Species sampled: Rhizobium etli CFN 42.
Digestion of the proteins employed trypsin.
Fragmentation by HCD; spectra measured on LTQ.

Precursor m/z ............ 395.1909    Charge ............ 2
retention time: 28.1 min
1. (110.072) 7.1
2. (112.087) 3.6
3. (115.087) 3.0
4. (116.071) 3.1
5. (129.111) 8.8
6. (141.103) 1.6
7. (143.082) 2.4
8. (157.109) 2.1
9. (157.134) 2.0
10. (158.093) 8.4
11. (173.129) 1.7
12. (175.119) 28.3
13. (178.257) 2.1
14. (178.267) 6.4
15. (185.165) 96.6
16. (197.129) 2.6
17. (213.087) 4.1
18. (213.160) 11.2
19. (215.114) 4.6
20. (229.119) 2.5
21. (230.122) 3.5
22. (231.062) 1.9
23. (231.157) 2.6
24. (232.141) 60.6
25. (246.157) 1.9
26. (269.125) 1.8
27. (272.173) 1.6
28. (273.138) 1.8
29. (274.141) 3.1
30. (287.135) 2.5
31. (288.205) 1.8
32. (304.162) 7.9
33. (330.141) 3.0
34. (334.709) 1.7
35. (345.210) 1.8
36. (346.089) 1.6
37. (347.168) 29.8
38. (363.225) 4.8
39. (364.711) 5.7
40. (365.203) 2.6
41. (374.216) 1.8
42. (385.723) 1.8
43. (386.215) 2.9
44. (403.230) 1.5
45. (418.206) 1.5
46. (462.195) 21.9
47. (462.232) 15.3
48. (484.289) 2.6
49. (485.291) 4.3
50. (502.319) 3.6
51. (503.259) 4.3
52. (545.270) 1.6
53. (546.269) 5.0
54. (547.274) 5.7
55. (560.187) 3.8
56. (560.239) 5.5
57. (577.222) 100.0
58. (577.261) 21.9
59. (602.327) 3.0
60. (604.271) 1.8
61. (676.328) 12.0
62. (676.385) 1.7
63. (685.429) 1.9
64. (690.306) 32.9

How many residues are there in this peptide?
Peptide length = 7 residues.

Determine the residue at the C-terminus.
Arginine, symbol R.

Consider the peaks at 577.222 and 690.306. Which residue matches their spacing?
The gap comes to 113.084. The residue that fits is leucine or isoleucine (L/I), residue mass 113.084.

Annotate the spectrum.
112.087 R-NH3 immonium | 157.109 y1-H2O | 158.093 y1-NH3 | 175.119 y1 | 185.165 a2 | 213.160 b2 | 215.114 y2-NH3 | 229.119 internal ID | 231.062 internal DD | 232.141 y2 | 330.141 y3-NH3 | 346.089 internal DDN(+0.98) | 347.168 y3 | 462.195 y4 | 577.222 y5 | 690.306 y6

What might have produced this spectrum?
1) VIDDN(+0.98)GR, 0.95

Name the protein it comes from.
Isoleucine--tRNA ligase (ileS, Q2KBZ3), residues 404 to 410.

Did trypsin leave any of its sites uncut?
Count: 0.